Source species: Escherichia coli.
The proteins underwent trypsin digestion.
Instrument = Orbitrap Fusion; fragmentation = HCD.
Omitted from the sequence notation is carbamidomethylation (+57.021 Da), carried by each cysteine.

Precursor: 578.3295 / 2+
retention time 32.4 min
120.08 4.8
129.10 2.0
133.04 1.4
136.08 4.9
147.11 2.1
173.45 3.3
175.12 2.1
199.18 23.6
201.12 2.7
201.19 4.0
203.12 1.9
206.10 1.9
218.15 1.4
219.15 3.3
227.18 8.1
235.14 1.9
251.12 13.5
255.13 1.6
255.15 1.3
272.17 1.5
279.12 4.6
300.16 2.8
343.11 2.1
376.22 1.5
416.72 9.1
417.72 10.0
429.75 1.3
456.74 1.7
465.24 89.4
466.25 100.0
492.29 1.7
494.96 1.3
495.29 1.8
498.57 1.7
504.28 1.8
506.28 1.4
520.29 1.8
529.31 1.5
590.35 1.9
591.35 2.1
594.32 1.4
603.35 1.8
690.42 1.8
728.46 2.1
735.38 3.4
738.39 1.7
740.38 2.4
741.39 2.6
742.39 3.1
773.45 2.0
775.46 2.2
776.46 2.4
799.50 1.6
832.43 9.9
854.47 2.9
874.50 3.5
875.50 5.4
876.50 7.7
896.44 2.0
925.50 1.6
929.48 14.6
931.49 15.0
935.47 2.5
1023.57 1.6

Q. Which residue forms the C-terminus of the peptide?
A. Arginine [R].

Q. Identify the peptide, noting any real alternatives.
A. LIPPSQTFPR (0.99)

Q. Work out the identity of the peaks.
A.
y1	175.12
y2	272.17
y4	520.29
y6	735.38
y7	832.43
y7²⁺	416.72
y8	929.48
y8²⁺	465.24
b2	227.18
y2-NH3	255.15
a2	199.18
immonium F	120.08

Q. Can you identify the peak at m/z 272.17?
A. What appears at m/z 272.17 is y2, namely the last 2 residues (PR), charge 1+.